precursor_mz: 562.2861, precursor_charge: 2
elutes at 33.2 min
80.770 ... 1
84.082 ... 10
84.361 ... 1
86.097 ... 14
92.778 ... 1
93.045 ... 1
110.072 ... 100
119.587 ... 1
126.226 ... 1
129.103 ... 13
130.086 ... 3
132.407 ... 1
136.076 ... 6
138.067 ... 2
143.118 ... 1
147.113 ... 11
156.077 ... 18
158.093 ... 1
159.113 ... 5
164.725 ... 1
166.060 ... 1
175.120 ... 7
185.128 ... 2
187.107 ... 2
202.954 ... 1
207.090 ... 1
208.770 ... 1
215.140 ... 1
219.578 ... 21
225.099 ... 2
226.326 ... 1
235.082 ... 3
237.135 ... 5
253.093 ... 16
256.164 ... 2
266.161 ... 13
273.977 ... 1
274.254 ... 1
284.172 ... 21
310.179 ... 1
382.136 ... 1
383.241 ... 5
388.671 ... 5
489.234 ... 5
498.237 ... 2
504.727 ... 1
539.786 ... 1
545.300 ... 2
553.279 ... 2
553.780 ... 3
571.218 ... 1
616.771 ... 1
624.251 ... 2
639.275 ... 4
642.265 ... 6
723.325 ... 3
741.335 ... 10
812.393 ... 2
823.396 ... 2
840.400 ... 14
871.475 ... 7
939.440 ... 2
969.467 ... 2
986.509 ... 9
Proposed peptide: HN[Deamidated]GFNAVVHK (99%)
Elemental formula: C50H74N16O14
Precursor error: +0.5 ppm
Bond coverage: 7 of 9
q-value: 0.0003
Neutral mass: 1122.558 Da
Residues whose order the peaks leave open: G3-N5
Fragment assignments: immonium K-NH3 at 84.082, immonium H at 110.072, y1-H2O at 129.103, y1-NH3 at 130.086, y1 at 147.113, a2 at 225.099, b2-H2O at 235.082, int(VH) at 237.135, b2 at 253.093, y2-H2O at 266.161, y2 at 284.172, y3 at 383.241, b9++ at 489.234, precursor-H2O++ at 553.279, precursor-NH3++ at 553.780, b5 at 571.218, b6-H2O at 624.251, b6 at 642.265, b7-H2O at 723.325, b7 at 741.335, b8 at 840.400, y8 at 871.475, y9-NH3 at 969.467, y9 at 986.509

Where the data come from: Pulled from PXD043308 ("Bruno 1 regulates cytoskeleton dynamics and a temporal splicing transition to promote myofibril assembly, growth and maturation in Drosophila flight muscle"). Sample from Drosophila melanogaster. The study examines how the CELF family RNA-binding protein Bruno 1 (Bru1) controls myofibril assembly, growth and maturation and a developmental splicing transition in Drosophila indirect flight muscle. Whole-proteome label-free mass spectrometry compared control (w1118) and bru1 mutant (bru1M2) flight muscle at 72 h after puparium formation and in 1-day adults, with 4 biological replicates per genotype, alongside mRNA-Seq. Experimental condition: material: flight muscle. Enzyme: trypsin. Fragmentation: HCD; instrument: Q Exactive HF.